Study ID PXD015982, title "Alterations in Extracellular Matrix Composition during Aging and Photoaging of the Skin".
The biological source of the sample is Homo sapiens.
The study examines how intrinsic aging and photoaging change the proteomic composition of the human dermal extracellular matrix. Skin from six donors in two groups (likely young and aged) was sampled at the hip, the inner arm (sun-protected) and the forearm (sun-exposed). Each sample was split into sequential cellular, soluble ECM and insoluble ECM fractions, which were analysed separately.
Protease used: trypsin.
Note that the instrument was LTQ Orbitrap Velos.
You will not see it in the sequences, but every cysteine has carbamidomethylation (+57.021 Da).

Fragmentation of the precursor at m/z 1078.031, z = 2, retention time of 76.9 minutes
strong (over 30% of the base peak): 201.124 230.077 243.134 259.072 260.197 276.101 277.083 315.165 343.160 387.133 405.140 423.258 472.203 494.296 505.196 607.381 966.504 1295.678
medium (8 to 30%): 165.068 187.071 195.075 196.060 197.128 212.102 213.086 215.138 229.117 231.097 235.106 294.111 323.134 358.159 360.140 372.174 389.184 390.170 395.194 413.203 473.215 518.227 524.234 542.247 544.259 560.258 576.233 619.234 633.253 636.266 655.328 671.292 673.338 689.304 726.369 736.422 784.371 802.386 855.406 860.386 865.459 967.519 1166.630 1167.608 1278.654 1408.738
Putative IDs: {"(carb)-ADLEM(ox)QIESLTEELAYLK": 0.90}
PTMs: carbamylation on the N-terminus and oxidation on M5; Elemental formula: C93H151N21O35S; Calculated mass: 2154.0402 Da; Backbone bonds with an ion: 14 of 17; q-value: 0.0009; Neutral mass: 2154.047 Da
Peak labels: y2 260.20; y3 423.26; y4 494.30; y5 607.38; y6 736.42; y7 865.46; y8 966.50; y10 1166.63; y11 1295.68; y12 1408.74; b2 230.08; b3 343.16; b4 472.20; b5 619.23; b7 860.39; y11-NH3 1278.65; a3 315.17; internal-LT-H2O 197.13; internal-SL 201.12; internal-TE-H2O 213.09; internal-LT 215.14; internal-DL 229.12; internal-TE 231.10; internal-AY 235.11; internal-LE 243.13; internal-EM(ox)-H2O 259.07; internal-M(ox)Q 276.10; internal-EM(ox) 277.08; internal-DLE 358.16; internal-TEE 360.14; internal-EEL 372.17; internal-EM(ox)Q-H2O 387.13; internal-M(ox)QI 389.18; internal-LEM(ox) 390.17; internal-EM(ox)Q 405.14; internal-DLEM(ox) 505.20; internal-LEM(ox)Q 518.23